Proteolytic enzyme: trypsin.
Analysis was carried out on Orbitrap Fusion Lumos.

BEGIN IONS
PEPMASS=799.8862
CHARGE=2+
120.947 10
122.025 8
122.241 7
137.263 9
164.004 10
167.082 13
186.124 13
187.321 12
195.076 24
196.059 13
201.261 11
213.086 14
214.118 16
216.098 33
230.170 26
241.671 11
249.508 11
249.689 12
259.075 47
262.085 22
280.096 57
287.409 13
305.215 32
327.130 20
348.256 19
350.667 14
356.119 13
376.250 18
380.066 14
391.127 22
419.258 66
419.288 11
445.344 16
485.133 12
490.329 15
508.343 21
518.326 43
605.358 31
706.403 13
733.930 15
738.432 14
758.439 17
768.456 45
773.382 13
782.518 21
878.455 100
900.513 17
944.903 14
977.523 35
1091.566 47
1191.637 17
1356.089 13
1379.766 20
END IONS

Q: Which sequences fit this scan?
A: (+304.21)-NVSTGDVNVEM(+15.99)N (secure)

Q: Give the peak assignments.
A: 216.098 = y2-CH4SO, 262.085 = y2-H2O, 280.096 = y2, 305.215 = intact tag, 391.127 = y3-H2O, 419.258 = b1, 490.329 = a2, 518.326 = b2, 605.358 = b3, 706.403 = b4, 878.455 = b6, 977.523 = b7, 1091.566 = b8

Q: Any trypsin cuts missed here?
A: No missed sites.